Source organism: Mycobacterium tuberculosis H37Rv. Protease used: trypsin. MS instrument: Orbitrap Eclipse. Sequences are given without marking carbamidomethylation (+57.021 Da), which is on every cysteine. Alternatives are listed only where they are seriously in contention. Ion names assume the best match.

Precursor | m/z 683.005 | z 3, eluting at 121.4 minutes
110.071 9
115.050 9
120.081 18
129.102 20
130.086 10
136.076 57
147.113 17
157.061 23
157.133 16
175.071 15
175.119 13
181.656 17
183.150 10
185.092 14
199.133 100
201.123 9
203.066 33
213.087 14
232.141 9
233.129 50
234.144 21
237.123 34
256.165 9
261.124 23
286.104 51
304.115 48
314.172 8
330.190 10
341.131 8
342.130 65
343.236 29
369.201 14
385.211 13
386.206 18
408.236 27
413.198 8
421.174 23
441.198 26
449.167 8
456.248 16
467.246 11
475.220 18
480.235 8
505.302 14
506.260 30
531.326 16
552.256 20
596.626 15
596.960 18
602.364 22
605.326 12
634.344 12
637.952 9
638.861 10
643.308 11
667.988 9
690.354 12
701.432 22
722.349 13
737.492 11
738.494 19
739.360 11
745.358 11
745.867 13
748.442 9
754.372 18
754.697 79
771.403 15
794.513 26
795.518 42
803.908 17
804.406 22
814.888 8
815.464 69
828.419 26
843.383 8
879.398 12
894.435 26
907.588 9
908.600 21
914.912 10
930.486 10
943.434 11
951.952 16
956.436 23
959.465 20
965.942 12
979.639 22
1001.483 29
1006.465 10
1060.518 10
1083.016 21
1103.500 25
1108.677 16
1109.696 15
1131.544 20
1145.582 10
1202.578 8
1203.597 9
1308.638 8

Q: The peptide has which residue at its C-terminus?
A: R (arginine).

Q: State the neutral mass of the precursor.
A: 2045.993 Da, where the mass equals 3 times (m/z − 1.00728).

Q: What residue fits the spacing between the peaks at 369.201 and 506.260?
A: Observed difference: 137.059. Matching residue: histidine (H). Residue mass: 137.059.

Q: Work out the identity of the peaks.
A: 175.119 -> y_1 +R, 232.141 -> y_2 +G, 369.201 -> y_3 +H, 506.260 -> y_4 +H, 605.326 -> y_5 +V, 815.464 -> y_7 +PL, 408.236 -> y_7^2+, 930.486 -> y_8 +D, 1145.582 -> y_10 +NT, 1308.638 -> y_11 +Y, 754.372 -> y_13^2+ +QA, 803.908 -> y_14^2+ +V, 213.087 -> b_2 +DP, 342.130 -> b_3 +E, 441.198 -> b_4 +V, 739.360 -> b_7 +VQA, 745.867 -> y_13-NH3^2+, 185.092 -> a_2, 110.071 -> imm(H), 136.076 -> imm(Y), 804.406 -> y_14^2+ isotope

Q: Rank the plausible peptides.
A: DPEVVQAYNTDPLVHHGR
Conf.: 99%
Another precursor seems to contribute: AAIEALGPIALPVK (2+, m/z 681.92): 147.113 -> y_1, 256.165 -> b_3, 343.236 -> y_3, 385.211 -> b_4, 456.248 -> b_5, 737.492 -> y_7, 794.513 -> y_8